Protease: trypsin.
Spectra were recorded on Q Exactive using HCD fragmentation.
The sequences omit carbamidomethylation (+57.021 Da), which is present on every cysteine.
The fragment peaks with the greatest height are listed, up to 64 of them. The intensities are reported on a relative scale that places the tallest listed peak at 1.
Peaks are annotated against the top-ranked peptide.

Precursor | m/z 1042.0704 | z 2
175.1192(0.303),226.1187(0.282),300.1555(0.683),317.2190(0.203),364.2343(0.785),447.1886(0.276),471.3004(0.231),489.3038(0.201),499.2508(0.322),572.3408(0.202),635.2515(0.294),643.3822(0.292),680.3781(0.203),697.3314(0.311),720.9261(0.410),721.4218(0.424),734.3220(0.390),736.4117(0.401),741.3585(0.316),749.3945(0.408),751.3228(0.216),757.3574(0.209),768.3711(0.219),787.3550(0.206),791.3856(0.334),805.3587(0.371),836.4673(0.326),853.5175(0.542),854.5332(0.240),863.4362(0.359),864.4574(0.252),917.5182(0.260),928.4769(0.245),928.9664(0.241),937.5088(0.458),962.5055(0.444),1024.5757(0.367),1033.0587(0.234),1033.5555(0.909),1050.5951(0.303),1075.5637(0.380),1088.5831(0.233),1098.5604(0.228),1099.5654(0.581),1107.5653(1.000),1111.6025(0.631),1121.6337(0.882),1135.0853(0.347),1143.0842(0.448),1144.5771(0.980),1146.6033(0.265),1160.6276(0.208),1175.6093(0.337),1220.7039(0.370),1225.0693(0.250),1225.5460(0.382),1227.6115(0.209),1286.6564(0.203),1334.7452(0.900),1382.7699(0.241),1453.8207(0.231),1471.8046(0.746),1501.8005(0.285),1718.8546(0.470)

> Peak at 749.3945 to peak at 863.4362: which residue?
Between the peaks lies a gap of 114.0417, matching asparagine (N), for which the residue mass is 114.0429.

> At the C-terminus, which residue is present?
Residue: arginine (R).

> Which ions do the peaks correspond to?
y1 (175.1192) | b5 (499.2508) | y5 (680.3781) | y13(2+) (736.4117) | b7 (749.3945) | y7 (836.4673) | b8 (863.4362) | y8 (937.5088) | b9 (962.5055) | prec-H2O(2+) (1033.0587) | b10 (1033.5555) | y9 (1050.5951) | y10 (1121.6337) | y11 (1220.7039) | y12 (1334.7452) | y13 (1471.8046)

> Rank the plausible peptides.
#1 LNEAALHNVALTGVQLTYR (0.99)

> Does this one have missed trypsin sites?
Missed cleavages: none.

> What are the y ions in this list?
y1, y5, y7, y8, y9, y10, y11, y12 and y13.